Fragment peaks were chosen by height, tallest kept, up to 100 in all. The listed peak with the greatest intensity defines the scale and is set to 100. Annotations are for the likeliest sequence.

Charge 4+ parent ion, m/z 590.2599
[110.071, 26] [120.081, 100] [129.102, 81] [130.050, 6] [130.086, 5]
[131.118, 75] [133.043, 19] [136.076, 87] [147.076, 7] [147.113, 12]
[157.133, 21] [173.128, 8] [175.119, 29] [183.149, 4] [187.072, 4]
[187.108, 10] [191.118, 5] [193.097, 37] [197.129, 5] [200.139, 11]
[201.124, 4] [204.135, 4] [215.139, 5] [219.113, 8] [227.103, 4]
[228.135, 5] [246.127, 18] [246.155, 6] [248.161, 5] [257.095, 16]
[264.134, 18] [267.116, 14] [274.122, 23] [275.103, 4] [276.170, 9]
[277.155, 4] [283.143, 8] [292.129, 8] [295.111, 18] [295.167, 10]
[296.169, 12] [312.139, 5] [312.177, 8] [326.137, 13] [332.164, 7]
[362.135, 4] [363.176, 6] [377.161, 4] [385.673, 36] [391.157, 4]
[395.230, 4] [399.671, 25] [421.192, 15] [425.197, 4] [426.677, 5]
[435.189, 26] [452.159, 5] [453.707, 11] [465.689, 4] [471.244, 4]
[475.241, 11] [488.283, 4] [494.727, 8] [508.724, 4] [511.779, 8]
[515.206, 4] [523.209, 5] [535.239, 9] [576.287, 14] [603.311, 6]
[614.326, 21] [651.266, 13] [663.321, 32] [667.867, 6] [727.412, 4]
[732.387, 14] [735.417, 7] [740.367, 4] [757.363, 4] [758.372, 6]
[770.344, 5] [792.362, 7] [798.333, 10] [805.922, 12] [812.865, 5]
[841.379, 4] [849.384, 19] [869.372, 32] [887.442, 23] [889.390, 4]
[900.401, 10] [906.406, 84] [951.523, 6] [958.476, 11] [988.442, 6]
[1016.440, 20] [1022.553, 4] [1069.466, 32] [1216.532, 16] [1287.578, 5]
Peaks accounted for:
immonium F: 120.081
immonium Y: 136.076
y8: 906.406
y9: 1069.466
y5: 663.321
y1: 175.119
immonium H: 110.071
b2: 274.122
y7: 849.384
immonium C(cam): 133.043
a2: 246.127
y10: 1216.532
y4: 576.287
internal-PGAHC(+57.02)Q: 651.266
y3: 475.241
y8(2+): 453.707
y9(2+): 535.239
y2: 312.177
y5(2+): 332.164
y6: 792.362
internal-PGAH: 363.176
internal-PGAHC(+57.02): 523.209
y11: 1287.578
y7(2+): 425.197
Interpretation: LC(+57.02)PGAHC(+57.02)QFAFYGGESTYHR
Certainty: high
Mods: carbamidomethylation on C2 and carbamidomethylation on C7 | Chemical formula: C104H144N30O30S2 | Calculated monoisotopic mass: 2357.0106 Da | Mass error: -0.0 ppm | Matched intensity: 40% | Cleavages seen: 12 of 19 | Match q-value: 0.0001 | Protein's organism: Bos taurus
Probably mixed in: KQELEEIC(+57.02)HDLEAR [z=3] - y2 246.155, y4 488.283, y5 603.311, y6 740.367, y7 900.401

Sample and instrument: The sample analysed here came from Bos taurus. The sample: material: rod outer segment membranes. Enzyme used for proteolysis: trypsin. Instrument used: Orbitrap Exploris 480. Fragmentation used: HCD.